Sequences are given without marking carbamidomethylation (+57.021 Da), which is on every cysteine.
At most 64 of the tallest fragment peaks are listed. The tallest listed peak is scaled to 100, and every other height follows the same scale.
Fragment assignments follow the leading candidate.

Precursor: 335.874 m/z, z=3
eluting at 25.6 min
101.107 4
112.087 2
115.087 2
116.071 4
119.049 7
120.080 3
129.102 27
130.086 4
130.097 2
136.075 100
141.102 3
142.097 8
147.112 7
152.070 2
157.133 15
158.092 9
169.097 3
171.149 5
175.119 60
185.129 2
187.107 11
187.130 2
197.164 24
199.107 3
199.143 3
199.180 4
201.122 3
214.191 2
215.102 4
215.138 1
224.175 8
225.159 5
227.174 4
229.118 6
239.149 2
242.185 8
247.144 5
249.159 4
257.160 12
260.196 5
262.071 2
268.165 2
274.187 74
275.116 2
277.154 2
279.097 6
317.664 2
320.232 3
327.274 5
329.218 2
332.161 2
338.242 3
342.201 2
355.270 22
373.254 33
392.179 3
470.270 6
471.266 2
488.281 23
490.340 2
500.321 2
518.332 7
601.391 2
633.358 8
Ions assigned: 175.119 -> y1 +R, 274.187 -> y2 +V, 373.254 -> y3 +V, 187.130 -> y3++, 488.281 -> y4 +D, 242.185 -> b2 +KL, 355.270 -> b3 +L, 518.332 -> b4 +Y, 633.358 -> b5 +D, 158.092 -> y1-NH3, 257.160 -> y2-NH3, 470.270 -> y4-H2O, 317.664 -> y5-NH3++, 224.175 -> b2-H2O, 225.159 -> b2-NH3, 338.242 -> b3-NH3, 500.321 -> b4-H2O, 101.107 -> a1, 214.191 -> a2, 327.274 -> a3, 490.340 -> a4, 171.149 -> internal-VV-CO, 187.107 -> internal-DV-CO, 199.143 -> internal-VV, 199.180 -> internal-LL-CO, 215.102 -> internal-DV, 227.174 -> internal-LL, 249.159 -> internal-LY-CO, 277.154 -> internal-LY, 279.097 -> internal-YD, 392.179 -> internal-LYD, 112.087 -> imm R-NH3, 136.075 -> imm Y
Proposed sequence: KLLYDVVR [0.99]
Mods: none; Elemental formula: C47H80N12O12; Bonds covered: 6 of 7; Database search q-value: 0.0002; Source protein: Albumin 2-like (LOC106570911, A0A1S3M7K5); Taxon: Salmo salar; Measured neutral mass: 1004.600 Da; Order taken from the database: K1-L2

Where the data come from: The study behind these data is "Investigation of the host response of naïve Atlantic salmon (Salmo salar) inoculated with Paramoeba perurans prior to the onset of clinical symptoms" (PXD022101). The sample comes from Salmo salar. Sample conditions: material: blood serum. Protein cleavage by trypsin. Mass spectrometer: Q Exactive. Fragmentation method: HCD.